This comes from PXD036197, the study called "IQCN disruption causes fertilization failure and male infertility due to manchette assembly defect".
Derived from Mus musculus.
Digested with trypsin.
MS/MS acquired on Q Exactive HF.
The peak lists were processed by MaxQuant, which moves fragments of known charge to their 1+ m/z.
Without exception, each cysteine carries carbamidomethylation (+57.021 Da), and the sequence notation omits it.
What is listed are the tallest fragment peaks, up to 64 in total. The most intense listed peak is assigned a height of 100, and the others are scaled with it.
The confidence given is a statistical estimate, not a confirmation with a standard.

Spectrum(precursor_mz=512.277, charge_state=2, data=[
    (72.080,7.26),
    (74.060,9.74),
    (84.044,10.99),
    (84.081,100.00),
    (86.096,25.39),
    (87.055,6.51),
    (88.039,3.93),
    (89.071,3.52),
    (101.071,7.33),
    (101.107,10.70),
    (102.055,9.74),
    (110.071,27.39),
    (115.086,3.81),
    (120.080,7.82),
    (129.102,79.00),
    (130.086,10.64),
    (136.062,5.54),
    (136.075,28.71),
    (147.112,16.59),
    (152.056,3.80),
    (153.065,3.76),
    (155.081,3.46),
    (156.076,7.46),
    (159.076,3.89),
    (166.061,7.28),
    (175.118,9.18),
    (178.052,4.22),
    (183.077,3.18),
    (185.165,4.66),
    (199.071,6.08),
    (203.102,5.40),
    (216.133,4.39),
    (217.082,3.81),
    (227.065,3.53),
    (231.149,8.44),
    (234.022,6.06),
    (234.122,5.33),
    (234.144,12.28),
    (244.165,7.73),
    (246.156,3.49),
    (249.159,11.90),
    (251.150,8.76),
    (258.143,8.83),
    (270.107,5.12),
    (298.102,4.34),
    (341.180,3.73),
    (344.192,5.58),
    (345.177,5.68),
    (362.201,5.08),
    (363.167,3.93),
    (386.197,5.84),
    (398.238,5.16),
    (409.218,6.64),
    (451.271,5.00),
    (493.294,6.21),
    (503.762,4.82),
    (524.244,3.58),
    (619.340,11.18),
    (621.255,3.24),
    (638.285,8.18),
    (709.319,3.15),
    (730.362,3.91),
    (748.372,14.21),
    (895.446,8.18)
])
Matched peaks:
84.081 → imm K-NH3
129.102 → y1-H2O
147.112 → y1
748.372 → y7
234.144 → y2
619.340 → y6
84.044 → imm E-H2O
101.107 → a1
130.086 → y1-NH3
102.055 → imm E
74.060 → imm T
895.446 → y8
120.080 → imm F
101.071 → imm Q
72.080 → imm V
345.177 → y3-NH3
344.192 → y3-H2O
362.201 → y3
503.762 → parent-NH3²⁺
216.133 → y2-H2O
730.362 → y7-H2O
Shortlist:
  KFETGVQSK [near certain]
Modified residues: none; Share of listed intensity explained: 54%; Bonds covered: 6 of 8; Protein: Junctional cadherin 5-associated protein (Jcad, Q5DTX6); Residues: 560-568; Observed mass: 1022.539 Da